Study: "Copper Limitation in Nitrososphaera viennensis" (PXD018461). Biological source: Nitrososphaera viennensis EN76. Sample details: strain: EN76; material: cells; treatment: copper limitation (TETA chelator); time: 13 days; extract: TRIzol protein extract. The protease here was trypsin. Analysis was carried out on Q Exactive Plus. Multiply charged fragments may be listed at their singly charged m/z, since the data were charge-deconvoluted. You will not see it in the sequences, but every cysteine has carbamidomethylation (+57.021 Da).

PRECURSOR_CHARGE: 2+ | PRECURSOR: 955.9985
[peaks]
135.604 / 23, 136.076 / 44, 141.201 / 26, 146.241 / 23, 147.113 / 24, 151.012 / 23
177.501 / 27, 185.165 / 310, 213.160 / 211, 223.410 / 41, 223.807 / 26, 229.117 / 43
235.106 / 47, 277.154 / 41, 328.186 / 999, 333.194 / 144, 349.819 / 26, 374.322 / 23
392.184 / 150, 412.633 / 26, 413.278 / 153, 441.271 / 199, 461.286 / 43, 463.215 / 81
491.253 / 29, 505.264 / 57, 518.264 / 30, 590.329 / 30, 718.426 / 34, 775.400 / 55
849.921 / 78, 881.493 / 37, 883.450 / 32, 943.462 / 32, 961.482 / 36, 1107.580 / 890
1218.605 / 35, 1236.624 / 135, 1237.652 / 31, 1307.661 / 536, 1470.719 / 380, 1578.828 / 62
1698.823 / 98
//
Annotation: y1 at 147.11; y2 at 333.19; y3 at 461.29; y4 at 590.33; y5 at 718.43; y6 at 881.49; y8 at 1107.58; y9 at 1236.62; y10 at 1307.66; y11 at 1470.72; y13 at 1698.82; y13^2+ at 849.92; b2 at 213.16; b3 at 328.19; b4 at 441.27; y9-18 at 1218.61; b8-18 at 883.45; a2 at 185.17; a4 at 413.28; DL internal at 229.12; YA internal at 235.11; LY internal at 277.15; DLY internal at 392.18; DLYA internal at 463.22; PEYK internal at 518.26; PEYKEK internal at 775.40; imm Y at 136.08
First choice: LVDLYAEPEYKEKWK [near certain]
Precursor error: -0.1 ppm
Share of listed intensity explained: 90%
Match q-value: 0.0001
Protein: Elongation factor 2 (fusA, A0A060HQK7)
Protein positions: 208-222
Precursor neutral mass: 1909.982 Da